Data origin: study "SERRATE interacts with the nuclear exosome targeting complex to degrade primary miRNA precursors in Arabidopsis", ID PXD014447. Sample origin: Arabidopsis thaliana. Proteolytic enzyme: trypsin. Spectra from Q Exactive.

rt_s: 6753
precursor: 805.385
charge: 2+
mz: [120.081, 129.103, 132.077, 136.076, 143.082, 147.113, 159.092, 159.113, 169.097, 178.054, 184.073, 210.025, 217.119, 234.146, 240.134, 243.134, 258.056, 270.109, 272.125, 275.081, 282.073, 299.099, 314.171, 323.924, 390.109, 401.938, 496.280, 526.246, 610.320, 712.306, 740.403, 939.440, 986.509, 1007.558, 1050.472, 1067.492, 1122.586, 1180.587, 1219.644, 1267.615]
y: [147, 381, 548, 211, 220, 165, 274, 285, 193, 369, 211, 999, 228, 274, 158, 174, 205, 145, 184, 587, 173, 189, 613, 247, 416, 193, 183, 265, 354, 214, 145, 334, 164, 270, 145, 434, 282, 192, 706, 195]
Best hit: AAEASIQNLADGYMR - 0.99
Modifications: none; Molecular formula: C67H108N20O24S; Matched intensity: 21%; Backbone bonds with an ion: 8 of 14; Residues whose order the peaks leave open: N8-L9, A10-D11, G12-R15
Peak assignments: 136.076 imm(Y); 143.082 b2; 272.125 b3; 526.246 y4; 712.306 y6; 939.440 y8; 1050.472 y9-NH3; 1067.492 y9; 1180.587 y10; 1267.615 y11
Likely interfering peptide: NC[+57.0215]DPDGPLMLYVSK (2+), giving 147.113 y1; 234.146 y2; 275.081 b2; 390.109 b3; 496.280 y4; 740.403 y6; 1007.558 y9; 1122.586 y10; 1219.644 y11